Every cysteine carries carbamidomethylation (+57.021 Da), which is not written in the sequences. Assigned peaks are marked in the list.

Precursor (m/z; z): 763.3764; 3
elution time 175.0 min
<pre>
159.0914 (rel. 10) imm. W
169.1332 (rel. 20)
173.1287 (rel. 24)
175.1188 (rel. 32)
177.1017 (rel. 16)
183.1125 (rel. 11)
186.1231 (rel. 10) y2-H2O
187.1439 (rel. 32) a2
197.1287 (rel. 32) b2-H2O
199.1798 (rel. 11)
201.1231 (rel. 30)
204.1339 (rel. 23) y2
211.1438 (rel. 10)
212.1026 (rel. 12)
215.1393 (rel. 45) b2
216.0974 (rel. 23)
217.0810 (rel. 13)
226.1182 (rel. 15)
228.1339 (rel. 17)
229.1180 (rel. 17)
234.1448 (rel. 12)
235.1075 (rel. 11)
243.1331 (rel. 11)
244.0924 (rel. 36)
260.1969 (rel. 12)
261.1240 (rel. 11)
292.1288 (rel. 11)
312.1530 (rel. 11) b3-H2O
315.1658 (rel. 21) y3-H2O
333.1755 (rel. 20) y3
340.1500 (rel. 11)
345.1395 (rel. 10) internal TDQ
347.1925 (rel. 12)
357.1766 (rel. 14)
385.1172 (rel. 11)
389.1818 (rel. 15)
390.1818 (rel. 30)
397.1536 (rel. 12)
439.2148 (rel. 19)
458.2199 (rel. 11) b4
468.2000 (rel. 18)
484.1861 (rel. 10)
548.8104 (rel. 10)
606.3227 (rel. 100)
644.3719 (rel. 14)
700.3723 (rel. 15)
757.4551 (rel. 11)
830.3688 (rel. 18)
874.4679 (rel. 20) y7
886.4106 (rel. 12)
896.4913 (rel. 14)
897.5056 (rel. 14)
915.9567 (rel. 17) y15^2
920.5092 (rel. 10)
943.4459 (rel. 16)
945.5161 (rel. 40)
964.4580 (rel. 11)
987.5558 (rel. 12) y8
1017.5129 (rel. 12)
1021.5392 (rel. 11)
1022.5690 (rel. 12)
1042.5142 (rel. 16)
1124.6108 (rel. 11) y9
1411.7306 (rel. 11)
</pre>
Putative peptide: LTDQYQEASQHLWELLEGK
Conf.: 90%
Alternatives: none close
Modified residues: none
Calculated monoisotopic mass: 2287.1121 Da
Mass error: -2.1 ppm
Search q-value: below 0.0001
Source protein: Caprin-1b (caprin1b, Q802U4)
Location: 191-209
Observed mass: 2287.107 Da
Residues the ladder does not order: L1-T2, D3-Q4, Y5-Q10, W13-L16, G18-K19

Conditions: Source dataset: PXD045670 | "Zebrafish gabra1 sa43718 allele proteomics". Sample source (organism): Danio rerio. Conditions of this sample: material: whole brain homogenate. The proteins underwent trypsin digestion. Data were collected on Q Exactive.